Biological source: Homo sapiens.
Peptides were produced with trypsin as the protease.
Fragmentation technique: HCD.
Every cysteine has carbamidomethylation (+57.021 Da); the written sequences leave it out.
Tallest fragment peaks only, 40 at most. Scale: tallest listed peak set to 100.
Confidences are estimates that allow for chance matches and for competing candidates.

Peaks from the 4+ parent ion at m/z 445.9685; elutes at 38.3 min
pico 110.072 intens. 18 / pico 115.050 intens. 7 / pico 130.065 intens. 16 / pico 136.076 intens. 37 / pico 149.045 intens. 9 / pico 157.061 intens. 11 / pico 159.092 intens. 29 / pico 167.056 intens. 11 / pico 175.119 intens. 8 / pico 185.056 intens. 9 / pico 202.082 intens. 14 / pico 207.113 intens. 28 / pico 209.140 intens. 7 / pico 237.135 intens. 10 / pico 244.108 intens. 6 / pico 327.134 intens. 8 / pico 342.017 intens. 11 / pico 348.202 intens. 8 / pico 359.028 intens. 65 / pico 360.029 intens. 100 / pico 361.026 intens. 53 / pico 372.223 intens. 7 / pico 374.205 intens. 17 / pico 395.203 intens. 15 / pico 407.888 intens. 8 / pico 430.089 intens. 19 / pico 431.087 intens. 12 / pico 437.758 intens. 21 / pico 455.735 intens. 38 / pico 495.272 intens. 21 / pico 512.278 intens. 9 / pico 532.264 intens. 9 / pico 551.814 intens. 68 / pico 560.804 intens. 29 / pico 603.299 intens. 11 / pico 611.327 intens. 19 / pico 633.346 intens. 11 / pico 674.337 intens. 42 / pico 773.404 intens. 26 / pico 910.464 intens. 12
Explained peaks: imm(H) at 110.07; imm(Y) at 136.08; imm(W) at 159.09; y(1) at 175.12; b(2)-NH3 at 185.06; b(2) at 202.08; internal-HV-CO at 209.14; internal-HV at 237.14; internal-GW at 244.11; internal-PLH at 348.20; y(10)+++ at 374.21; y(3) at 395.20; y(11)+++ at 407.89; y(8)++ at 455.74; y(9)++ at 512.28; y(4) at 532.26; y(10)++ at 560.80; y(5) at 603.30; y(11)++ at 611.33; y(6) at 674.34; y(7) at 773.40; y(8) at 910.46
Sequences that fit:
  SNDGWTPLHVAAHYGR, probability 0.99
Elemental formula: C79H113N25O23 | Theoretical neutral mass: 1779.8441 Da | Precursor error: +0.4 ppm | Observed mass: 1779.845 Da